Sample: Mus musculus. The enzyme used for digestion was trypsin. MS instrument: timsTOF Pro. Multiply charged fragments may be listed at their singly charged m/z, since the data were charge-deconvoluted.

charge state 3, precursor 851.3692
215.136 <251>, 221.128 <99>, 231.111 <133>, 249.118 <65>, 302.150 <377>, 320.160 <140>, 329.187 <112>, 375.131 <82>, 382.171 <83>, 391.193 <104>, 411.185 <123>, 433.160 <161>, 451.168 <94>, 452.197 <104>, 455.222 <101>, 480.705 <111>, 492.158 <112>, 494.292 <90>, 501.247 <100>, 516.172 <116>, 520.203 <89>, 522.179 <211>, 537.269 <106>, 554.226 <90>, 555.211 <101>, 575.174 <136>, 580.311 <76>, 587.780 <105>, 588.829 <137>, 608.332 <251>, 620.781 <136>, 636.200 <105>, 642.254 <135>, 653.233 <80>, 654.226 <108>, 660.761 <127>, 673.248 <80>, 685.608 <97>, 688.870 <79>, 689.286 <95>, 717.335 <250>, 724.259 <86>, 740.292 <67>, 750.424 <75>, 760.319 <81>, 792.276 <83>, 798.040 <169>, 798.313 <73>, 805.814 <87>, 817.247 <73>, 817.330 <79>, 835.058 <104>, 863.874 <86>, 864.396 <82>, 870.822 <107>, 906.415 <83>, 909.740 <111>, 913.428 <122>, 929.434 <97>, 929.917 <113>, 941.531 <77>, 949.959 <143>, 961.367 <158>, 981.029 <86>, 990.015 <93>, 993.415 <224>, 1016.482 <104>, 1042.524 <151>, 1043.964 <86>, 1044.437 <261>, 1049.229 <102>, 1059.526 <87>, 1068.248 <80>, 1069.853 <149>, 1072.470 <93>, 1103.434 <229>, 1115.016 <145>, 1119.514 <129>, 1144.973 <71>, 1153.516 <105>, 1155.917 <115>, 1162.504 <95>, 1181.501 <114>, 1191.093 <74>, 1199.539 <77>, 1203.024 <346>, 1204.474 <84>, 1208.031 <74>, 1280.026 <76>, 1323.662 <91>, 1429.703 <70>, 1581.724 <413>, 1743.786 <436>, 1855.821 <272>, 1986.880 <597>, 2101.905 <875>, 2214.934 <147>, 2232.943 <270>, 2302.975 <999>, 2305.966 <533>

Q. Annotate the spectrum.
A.
y16: 2101.905
y15: 1986.880
y13: 1743.786
b3-H2O: 302.150
y19(2+): 1203.024
y17: 2232.943
y5: 608.332
y11(2+): 717.335
internal-DDQY: 522.179
y17-H2O: 2214.934
b3: 320.160
b2-H2O: 231.111
y9(2+): 587.780
internal-C(+57.02)YK: 452.197
a2: 221.128
y4: 494.292
internal-DQYF: 554.226
y8: 1059.526
y13-NH3(2+): 863.874
b7-NH3: 792.276
internal-C(+57.02)VD: 375.131

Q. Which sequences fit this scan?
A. FTAMDDQYFC(+57.02)VDC(+57.02)YKNYIAK, confident

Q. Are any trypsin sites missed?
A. Number missed: 1, directly after K15.

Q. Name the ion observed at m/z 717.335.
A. You are looking at y11(2+) at m/z 717.335, which corresponds to the last 11 residues (CVDCYKNYIAK), charge 2+.